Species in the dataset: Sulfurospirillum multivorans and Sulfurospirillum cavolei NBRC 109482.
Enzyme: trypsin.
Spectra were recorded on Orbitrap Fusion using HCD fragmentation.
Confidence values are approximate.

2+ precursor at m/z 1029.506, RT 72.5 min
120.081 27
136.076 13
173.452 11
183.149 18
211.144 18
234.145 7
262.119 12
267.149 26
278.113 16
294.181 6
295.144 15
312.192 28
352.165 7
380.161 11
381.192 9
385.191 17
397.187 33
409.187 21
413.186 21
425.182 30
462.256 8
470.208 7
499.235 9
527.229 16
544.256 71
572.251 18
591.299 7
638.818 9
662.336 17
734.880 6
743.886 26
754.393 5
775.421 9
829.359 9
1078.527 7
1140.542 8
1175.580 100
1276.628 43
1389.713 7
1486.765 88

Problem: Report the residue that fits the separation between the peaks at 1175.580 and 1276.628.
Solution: It works out to 101.048, which fits threonine (T) (residue mass 101.048).

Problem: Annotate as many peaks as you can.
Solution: y2 +SK at 234.145; y4 +DL at 462.256; y5 +E at 591.299; y6 +A at 662.336; y7 +I at 775.421; y10 +SSE at 1078.527; y11 +P at 1175.580; y12 +T at 1276.628; y12^2 at 638.818; y13 +I at 1389.713; y14 +P at 1486.765; y14^2 at 743.886; b2 +FF at 295.144; b3 +G at 352.165; b4 +G at 409.187; b5 +Y at 572.251; y14-H2O^2 at 734.880; a2 at 267.149; a4 at 381.192; a5 at 544.256; int. PI-CO at 183.149; int. PI at 211.144; int. FGG at 262.119; int. GGY at 278.113; int. PIT-H2O at 294.181; int. PIT at 312.192; int. FGGY at 425.182; imm(F) at 120.081; imm(Y) at 136.076

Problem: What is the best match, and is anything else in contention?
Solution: FFGGYPITPSSEIAEDLSK (prob. 99%)

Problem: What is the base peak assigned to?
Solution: The annotation at m/z 1175.580 is y11, which stands for the last 11 residues (PSSEIAEDLSK), charge 1+.